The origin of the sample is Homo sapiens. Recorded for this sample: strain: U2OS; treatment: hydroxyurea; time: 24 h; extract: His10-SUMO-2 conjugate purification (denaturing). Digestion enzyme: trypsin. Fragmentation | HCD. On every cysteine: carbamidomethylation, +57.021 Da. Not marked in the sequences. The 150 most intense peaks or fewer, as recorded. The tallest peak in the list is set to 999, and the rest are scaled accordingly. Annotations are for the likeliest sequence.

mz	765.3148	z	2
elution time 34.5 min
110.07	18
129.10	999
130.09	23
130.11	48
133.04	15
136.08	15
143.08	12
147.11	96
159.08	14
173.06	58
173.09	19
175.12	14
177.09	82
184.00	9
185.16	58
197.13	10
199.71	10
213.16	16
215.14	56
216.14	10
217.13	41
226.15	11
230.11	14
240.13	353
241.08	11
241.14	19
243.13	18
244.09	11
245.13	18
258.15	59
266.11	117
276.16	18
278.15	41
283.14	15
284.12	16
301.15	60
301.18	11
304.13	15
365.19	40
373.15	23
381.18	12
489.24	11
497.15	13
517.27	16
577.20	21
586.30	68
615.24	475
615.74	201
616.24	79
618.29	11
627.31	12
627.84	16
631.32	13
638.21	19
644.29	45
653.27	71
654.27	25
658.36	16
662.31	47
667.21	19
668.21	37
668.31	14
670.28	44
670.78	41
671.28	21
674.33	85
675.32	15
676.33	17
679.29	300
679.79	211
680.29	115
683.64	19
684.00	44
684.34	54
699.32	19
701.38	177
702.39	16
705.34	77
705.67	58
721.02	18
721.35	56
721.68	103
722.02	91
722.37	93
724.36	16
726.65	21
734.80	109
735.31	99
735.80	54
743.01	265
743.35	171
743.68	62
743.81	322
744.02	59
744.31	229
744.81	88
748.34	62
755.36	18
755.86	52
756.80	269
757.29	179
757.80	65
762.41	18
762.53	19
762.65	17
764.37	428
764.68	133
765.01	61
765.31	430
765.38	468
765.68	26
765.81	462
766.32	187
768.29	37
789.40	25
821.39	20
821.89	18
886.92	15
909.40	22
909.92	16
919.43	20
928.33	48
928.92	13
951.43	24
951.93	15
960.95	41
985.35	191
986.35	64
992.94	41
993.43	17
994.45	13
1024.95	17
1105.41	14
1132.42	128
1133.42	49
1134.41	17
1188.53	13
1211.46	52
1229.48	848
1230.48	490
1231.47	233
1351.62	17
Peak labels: [(147.11, "y1+"), (278.15, "y2+"), (365.19, "y3+"), (653.27, "y5+"), (928.33, "y7+"), (985.35, "y8+"), (1132.42, "y9+"), (1229.48, "y10+"), (615.24, "y10++"), (679.29, "y11++"), (173.06, "b1+"), (301.15, "b2+"), (129.10, "y1-H2O+"), (130.09, "y1-NH3+"), (1211.46, "y10-H2O+"), (670.28, "y11-H2O++"), (283.14, "b2-H2O+"), (284.12, "b2-NH3+"), (381.18, "b3-NH3+"), (373.15, "b6-NH3++"), (756.80, "p-NH3++"), (765.31, "p++"), (133.04, "imm(C(cam))"), (130.11, "y1-H2O+ M+1"), (615.74, "y10++ M+1"), (654.27, "y5+ M+1"), (670.78, "y11-H2O++ M+1"), (671.28, "y11-H2O++ M+2"), (679.79, "y11++ M+1"), (680.29, "y11++ M+2"), (757.29, "p-NH3++ M+1"), (765.81, "p++ M+1"), (766.32, "p++ M+2"), (986.35, "y8+ M+1"), (1133.42, "y9+ M+1"), (1230.48, "y10+ M+1"), (1231.47, "y10+ M+2")]
Match: [+43.0058]-EKPFGCDQCSMK, very strong, 99%
PTMs: carbamylation on the N-terminus
Monoisotopic mass: 1528.6109 Da
Precursor error: +2.7 ppm
Explained intensity: 53%
Source protein: Zinc finger protein 281 (ZNF281, Q9Y2X9)
Location: 314-325
Protein's organism: Homo sapiens
Stretches of unproven order: C6-D7, Q8-C9